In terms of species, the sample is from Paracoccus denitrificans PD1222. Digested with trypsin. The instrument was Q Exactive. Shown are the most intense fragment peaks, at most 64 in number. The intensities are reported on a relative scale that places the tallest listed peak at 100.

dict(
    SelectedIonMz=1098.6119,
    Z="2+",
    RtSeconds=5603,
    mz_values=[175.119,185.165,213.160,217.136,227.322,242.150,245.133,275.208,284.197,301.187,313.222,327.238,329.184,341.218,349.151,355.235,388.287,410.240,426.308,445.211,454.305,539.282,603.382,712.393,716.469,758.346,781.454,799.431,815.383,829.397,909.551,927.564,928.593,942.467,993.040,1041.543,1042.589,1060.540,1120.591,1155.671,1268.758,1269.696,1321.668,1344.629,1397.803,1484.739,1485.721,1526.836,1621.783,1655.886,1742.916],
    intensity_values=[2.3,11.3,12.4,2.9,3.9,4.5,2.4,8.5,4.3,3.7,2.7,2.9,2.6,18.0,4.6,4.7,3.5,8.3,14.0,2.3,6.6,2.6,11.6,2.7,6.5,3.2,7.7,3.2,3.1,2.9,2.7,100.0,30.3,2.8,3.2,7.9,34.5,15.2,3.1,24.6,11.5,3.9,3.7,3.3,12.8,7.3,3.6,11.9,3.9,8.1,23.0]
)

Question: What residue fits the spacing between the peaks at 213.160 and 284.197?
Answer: The peaks are 71.037 apart, matching alanine (A) with residue mass 71.037.

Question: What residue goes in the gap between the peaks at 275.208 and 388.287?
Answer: The spacing of 113.079 matches leucine or isoleucine (L/I), whose residue mass is 113.084.

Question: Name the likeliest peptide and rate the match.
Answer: VLAGLSEEELLDPNLGSALKK
Confidence in the match: 0.99

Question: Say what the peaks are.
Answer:
275.208 → y(2)
388.287 → y(3)
603.382 → y(6)
716.469 → y(7)
927.564 → y(9)
1042.589 → y(10)
1155.671 → y(11)
1268.758 → y(12)
1397.803 → y(13)
1526.836 → y(14)
1655.886 → y(15)
1742.916 → y(16)
213.160 → b(2)
284.197 → b(3)
341.218 → b(4)
454.305 → b(5)
1041.543 → b(10)
909.551 → y(9)-H2O
185.165 → a(2)
313.222 → a(4)
426.308 → a(5)
242.150 → internal LAG
329.184 → internal AGLS
355.235 → internal LAGL